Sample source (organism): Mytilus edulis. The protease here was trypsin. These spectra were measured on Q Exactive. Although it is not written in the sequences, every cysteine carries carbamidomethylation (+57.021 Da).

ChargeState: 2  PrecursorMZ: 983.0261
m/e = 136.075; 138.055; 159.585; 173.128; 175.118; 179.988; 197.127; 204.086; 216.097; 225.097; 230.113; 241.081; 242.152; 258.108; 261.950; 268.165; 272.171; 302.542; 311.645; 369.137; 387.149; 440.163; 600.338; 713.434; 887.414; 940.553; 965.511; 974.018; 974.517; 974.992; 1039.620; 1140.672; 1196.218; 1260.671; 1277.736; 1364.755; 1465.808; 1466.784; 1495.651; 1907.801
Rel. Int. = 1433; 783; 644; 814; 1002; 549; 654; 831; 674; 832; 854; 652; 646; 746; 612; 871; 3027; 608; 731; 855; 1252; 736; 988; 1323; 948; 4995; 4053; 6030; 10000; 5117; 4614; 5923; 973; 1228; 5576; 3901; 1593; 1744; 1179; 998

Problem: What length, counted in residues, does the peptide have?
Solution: Length: 17 residues.

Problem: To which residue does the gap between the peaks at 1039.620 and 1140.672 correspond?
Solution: Gap: 101.052 | Match: threonine (T) | Residue mass: 101.048

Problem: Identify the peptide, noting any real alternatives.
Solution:
#1 QEELTSHTVNLLTNIPR 0.99

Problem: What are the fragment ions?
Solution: y1 (175.118); y2 (272.171); y5 (600.338); y6 (713.434); y8 (940.553); y9 (1039.620); y10 (1140.672); y11 (1277.736); y12 (1364.755); y13 (1465.808); b2 (258.108); b3 (387.149); b2-NH3 (241.081); b3-H2O (369.137); a2 (230.113); prec-H2O^2+ (974.018); prec-NH3^2+ (974.517); internal-TN (216.097); internal-SH (225.097)

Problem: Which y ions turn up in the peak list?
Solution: y1, y2, y5, y6, y8, y9, y10, y11, y12 and y13.

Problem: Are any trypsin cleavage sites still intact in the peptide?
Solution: No site was missed.

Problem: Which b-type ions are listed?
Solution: b2 and b3.

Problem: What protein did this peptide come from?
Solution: Synembryn-A (MEDL_45768, A0A8S3TNJ0), residues 275 to 291.